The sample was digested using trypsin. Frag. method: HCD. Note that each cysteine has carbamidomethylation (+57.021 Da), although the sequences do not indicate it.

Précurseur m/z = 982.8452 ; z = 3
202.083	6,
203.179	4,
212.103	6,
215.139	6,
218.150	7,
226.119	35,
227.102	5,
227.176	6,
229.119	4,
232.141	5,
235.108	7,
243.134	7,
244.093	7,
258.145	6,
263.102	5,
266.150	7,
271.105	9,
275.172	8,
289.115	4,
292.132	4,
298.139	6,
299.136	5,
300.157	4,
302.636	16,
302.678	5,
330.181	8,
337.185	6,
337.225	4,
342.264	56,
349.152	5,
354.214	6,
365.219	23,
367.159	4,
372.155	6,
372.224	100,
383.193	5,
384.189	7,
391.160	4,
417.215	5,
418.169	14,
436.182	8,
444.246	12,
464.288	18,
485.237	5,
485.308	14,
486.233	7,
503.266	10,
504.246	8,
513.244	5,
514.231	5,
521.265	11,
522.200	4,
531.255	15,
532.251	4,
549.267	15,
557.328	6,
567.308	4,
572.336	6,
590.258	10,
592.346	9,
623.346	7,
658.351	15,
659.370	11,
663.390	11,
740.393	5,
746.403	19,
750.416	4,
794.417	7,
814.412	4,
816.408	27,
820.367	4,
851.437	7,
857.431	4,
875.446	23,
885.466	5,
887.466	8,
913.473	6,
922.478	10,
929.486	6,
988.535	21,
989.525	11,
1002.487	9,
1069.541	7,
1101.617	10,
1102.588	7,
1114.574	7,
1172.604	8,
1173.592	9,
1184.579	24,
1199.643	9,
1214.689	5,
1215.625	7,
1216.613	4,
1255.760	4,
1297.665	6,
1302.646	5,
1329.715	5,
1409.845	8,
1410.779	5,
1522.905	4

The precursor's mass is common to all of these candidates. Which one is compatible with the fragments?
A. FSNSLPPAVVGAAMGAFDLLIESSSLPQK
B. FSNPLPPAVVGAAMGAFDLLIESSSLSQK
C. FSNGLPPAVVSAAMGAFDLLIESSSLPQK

Answer: A, FSNSLPPAVVGAAMGAFDLLIESSSLPQK.

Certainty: 0.99
Fragment assignments:
372.22,y3
365.22,PPAV internal
875.45,y8
988.54,y9
746.40,y7
464.29,PPAVV internal
549.27,b5
531.26,b5-H2O
418.17,b4-H2O
485.31,y4
659.37,y6
1101.62,y10
1199.64,y24^2
271.11,SNS-H2O internal
275.17,y2
436.18,b4
235.11,b2
1102.59,y22^2
266.15,PPA internal
794.42,y15-NH3^2
913.47,b9
258.15,y2-NH3
572.34,y5
354.21,y3-H2O
1214.69,y11
1329.72,y12
349.15,b3
289.12,SNS internal
857.43,y8-H2O
391.16,GAFD internal
814.41,b8